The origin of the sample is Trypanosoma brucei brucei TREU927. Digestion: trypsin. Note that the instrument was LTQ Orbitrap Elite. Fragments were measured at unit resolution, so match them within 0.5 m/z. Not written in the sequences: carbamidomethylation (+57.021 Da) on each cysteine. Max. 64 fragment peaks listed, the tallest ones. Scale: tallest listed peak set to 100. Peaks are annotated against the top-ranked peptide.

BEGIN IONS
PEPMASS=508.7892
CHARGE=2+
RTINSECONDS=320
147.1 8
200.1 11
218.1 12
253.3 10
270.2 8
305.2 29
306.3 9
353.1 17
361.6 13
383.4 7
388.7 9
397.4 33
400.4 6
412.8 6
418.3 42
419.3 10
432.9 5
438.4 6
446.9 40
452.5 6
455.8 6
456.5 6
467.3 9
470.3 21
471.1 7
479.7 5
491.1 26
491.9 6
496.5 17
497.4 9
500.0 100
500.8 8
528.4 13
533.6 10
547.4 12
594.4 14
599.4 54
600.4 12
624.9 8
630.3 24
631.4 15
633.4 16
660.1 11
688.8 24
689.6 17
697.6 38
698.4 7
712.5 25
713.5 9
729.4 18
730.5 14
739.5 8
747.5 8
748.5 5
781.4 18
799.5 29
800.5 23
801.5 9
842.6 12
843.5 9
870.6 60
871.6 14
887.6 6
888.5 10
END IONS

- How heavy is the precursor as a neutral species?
  1015.564 Da, found by subtracting 1.00728 from the m/z and multiplying the difference by 2.

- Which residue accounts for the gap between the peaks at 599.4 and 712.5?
  The observed gap, 113.1, agrees with the residue mass of leucine or isoleucine (L/I), 113.1.

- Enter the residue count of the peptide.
  9 residues long.

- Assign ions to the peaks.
  147.1 (y1 +K), 218.1 (y2 +A), 305.2 (y3 +S), 418.3 (y4 +L), 547.4 (y5 +E), 747.5 (y7 +AE), 452.5 (y8++ +R), 270.2 (b2 +LR), 470.3 (b4 +AE), 599.4 (b5 +E), 712.5 (b6 +L), 799.5 (b7 +S), 870.6 (b8 +A), 200.1 (y2-H2O), 729.4 (y7-H2O), 253.3 (b2-NH3), 781.4 (b7-H2O), 500.0 (precursor-H2O++), 419.3 (y4 M+1), 471.1 (b4 M+1), 600.4 (b5 M+1), 713.5 (b6 M+1), 871.6 (b8 M+1)

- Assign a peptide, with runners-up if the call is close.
  LRAEELSAK
Confidence in the match: 99%
Other candidates: none in contention

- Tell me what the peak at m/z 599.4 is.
  m/z 599.4 is b5: the first 5 residues (LRAEE), charge 1+.